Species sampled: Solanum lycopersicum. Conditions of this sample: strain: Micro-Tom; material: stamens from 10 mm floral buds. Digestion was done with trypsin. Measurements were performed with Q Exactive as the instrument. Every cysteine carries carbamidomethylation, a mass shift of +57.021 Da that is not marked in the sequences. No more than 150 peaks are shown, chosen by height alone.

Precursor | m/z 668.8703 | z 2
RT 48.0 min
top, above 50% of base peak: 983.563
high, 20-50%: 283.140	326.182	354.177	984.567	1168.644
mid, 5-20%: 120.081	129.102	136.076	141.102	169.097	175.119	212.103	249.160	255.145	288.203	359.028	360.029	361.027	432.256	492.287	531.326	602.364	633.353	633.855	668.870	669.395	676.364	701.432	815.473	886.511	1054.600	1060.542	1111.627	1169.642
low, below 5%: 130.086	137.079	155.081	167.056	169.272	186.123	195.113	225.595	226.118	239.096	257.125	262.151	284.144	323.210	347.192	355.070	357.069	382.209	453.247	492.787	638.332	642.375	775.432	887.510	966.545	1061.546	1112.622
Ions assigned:
- y1, 175.119
- y2, 262.151
- y4, 432.256
- y5, 531.326
- y6, 602.364
- y7, 701.432
- y8, 815.473
- y9, 886.511
- y10, 983.563
- y10^2, 492.287
- y11, 1054.600
- y12, 1111.627
- y13, 1168.644
- y14^2, 633.353
- b2, 169.097
- b3, 226.118
- b4, 283.140
- b5, 354.177
- y10-NH3, 966.545
- a2, 141.102
- a4, 255.145
- a5, 326.182
- precursor^2, 668.870
- PG internal, 155.081
- PGG internal, 212.103
- PANV internal, 382.209
- PANVA internal, 453.247
- b4 13C, 284.144
- y10^2 13C, 492.787
- y14^2 13C, 633.855
- y9 13C, 887.510
- y10 13C, 984.567
- y12 13C, 1112.622
- y13 13C, 1169.642
ID: APGGAPANVAVGISR, probability 99%
Calculated mass: 1335.7259 Da; Precursor mass error: +0.1 ppm; Share of listed intensity explained: 76%; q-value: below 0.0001